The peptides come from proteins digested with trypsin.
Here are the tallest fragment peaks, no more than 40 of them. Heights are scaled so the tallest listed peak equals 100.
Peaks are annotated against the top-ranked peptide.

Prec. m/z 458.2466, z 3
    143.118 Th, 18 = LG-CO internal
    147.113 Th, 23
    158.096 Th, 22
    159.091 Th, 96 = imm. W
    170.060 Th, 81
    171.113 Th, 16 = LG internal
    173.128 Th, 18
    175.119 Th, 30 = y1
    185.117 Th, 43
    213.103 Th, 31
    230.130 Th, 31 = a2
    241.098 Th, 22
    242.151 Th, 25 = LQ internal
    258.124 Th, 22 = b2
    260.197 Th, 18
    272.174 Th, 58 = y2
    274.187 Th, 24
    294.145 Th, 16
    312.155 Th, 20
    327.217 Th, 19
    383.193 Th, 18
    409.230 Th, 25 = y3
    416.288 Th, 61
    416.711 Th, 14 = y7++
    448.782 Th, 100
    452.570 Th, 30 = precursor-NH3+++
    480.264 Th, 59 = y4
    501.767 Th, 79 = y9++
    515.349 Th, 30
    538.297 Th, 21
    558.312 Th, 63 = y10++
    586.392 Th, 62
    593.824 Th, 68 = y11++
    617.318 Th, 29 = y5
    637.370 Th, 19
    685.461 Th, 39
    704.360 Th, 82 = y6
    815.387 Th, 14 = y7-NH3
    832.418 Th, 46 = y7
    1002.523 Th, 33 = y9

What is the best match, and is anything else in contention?
WALGLQSHAHPR
Est. probability: 99%

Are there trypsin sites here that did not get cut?
No site was missed.

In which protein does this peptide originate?
SNF1-related protein kinase catalytic subunit alpha KIN11 (KIN11, P92958), residues 393 to 404 (not unique: other genes encoding it, 1).

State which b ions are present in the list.
b2.